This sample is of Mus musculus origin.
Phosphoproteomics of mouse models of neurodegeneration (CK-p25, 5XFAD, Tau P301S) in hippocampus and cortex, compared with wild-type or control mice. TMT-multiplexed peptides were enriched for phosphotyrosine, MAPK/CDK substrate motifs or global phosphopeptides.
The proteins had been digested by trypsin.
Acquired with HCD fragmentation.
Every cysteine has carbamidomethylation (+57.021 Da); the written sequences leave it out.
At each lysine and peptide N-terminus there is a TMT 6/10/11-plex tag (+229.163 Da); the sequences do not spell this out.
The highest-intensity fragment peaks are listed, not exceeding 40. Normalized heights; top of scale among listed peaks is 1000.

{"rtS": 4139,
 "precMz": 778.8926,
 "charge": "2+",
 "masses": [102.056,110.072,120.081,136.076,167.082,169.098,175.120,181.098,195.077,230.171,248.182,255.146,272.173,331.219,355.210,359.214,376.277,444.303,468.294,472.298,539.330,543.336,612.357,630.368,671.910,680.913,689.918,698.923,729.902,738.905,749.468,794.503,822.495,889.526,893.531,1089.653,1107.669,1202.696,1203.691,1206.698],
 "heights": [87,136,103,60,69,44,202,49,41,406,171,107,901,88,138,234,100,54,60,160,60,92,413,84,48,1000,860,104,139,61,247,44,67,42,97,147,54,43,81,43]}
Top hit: ELAS[Phospho]PLALT[Phospho]PR
How sure: near certain, 99%
Modifications: phosphorylation on S4 and phosphorylation on T9
Elemental formula: C60[13C]4H112N15[15N]O24P2
Theoretical neutral mass: 1555.7615 Da
Precursor mass error: +5.9 ppm
Matched intensity: 51%
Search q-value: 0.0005
Protein match: Nuclear pore membrane glycoprotein 210 (Nup210, Q9QY81)
Neutral mass: 1555.771 Da
Peak annotations:
175.120 → y1
272.173 → y2
359.214 → b1
472.298 → b2
543.336 → b3
255.146 → y2-NH3
355.210 → y3-H3PO4
468.294 → y4-H3PO4
539.330 → y5-H3PO4
749.468 → y7-H3PO4
612.357 → b4-H3PO4
822.495 → b6-H3PO4
893.531 → b7-H3PO4
331.219 → a1
444.303 → a2
729.902 → precursor-H3PO4^2+
102.056 → E immonium
230.171 → intact tag